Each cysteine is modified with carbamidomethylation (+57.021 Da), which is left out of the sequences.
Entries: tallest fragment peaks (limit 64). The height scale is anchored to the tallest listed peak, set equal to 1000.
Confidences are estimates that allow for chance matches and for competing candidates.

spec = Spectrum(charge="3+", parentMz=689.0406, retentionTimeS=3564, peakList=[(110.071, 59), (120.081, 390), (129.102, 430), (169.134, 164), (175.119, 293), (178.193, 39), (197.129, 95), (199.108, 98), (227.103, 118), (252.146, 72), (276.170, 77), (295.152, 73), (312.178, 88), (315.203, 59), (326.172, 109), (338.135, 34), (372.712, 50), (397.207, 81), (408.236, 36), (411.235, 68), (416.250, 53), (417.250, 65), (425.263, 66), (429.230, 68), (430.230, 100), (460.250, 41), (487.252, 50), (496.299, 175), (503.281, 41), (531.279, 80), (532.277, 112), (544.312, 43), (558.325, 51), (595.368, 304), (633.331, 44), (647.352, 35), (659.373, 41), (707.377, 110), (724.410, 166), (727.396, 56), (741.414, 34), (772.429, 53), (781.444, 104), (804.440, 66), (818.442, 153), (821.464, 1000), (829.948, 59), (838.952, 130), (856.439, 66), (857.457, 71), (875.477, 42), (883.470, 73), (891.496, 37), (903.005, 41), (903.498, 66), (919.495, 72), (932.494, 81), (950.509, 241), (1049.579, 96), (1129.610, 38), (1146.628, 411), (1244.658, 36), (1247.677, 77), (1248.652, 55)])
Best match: AFK[Butyryl]DTGKTPVEPEVAIHR (moderate, 80%)
Observed mass: 2064.100 Da
Assignments: imm(H) 110.071, imm(F) 120.081, internal PV-CO 169.134, y1 175.119, internal PV 197.129, internal TP 199.108, internal EP 227.103, y2-NH3 295.152, y2 312.178, internal PVE 326.172, internal PEVA 397.207, y3-NH3 408.236, y7++ 411.235, b3 417.250, y3 425.263, b8++ 460.250, y4 496.299, b4 532.277, y5 595.368, b5 633.331, internal PEVAIH 647.352, y6 724.410, y7-NH3 804.440, b7 818.442, y7 821.464, a8 891.496, b8 919.495, y8-H2O 932.494, y8 950.509, y9 1049.579, y10-NH3 1129.610, y10 1146.628, b11 1244.658, y11 1247.677

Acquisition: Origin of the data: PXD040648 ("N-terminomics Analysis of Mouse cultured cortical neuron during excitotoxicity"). Taxon: Mus musculus. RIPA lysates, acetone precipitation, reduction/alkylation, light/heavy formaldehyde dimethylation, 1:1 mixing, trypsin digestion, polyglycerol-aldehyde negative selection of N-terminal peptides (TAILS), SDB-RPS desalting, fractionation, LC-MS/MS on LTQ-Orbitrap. Conditions of this sample: strain: C57BL/6; material: primary cortical neurons (embryonic, 7 days in vitro); medium: neurobasal medium with B27; extract: N-terminal peptide enrichment (TAILS); fraction: fraction 2. The peptides come from proteins digested with trypsin. Mass spectrometer LTQ Orbitrap, fragmentation HCD.